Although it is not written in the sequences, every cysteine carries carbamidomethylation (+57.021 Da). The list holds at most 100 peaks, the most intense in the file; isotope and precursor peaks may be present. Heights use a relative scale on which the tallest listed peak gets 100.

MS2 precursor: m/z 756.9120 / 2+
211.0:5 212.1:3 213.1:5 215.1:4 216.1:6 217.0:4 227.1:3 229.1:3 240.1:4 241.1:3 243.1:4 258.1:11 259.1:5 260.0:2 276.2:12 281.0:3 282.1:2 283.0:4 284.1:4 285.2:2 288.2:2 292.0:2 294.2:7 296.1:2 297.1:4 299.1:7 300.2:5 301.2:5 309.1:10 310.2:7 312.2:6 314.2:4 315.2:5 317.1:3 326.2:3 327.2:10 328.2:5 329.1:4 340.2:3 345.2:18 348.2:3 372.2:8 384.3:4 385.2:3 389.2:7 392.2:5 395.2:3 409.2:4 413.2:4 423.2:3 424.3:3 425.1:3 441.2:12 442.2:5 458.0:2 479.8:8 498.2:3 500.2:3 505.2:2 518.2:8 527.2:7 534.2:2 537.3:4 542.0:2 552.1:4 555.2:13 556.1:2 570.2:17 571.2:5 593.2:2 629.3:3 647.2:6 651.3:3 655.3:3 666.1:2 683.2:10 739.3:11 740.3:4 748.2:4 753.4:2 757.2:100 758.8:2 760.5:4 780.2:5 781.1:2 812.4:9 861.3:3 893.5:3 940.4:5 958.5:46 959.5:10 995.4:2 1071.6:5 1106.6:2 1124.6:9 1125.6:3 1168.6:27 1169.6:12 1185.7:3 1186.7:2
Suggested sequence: KSEPIPTLEEIEK
Estimated probability: 99%
Bonds covered: 9 of 12
Protein: SPbeta prophage-derived stress response protein SCP1 (yorD, P68575)
Location: 53-65
Measured neutral mass: 1511.809 Da
Residues whose order the peaks leave open: K1-S2, P6-T7, E12-K13
Marked peaks:
276.2	y2
389.2	y3
518.2	y4
647.2	y5
760.5	y6
958.5	y8
479.8	y8(2+)
1071.6	y9
1168.6	y10
216.1	b2
345.2	b3
442.2	b4
555.2	b5
753.4	b7
995.4	b9
1124.6	b10
258.1	y2-H2O
372.2	y3-NH3
500.2	y4-H2O
629.3	y5-H2O
327.2	b3-H2O
425.1	b4-NH3
537.3	b5-H2O
1106.6	b10-H2O
748.2	prec-H2O(2+)
556.1	b5 isotope
959.5	y8 isotope
1125.6	b10 isotope
1169.6	y10 isotope

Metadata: Organism(s): Bacillus subtilis subsp. subtilis NCIB 3610 = ATCC 6051 = DSM 10. Time-resolved study of metabolic remodeling during pellicle biofilm development in Bacillus subtilis, combining metabolomics, transcriptomics and proteomics. Biofilm cells were sampled at time points from 8 to 32 hours of growth; these runs are proteomic analyses of late biofilm time points. The sample: strain: NCIB 3610; material: pellicle biofilm cells; time: 28 h. Digestion protease: trypsin. The technique used to fragment the peptides was HCD. The fragment scans are low resolution (about ±0.5 m/z).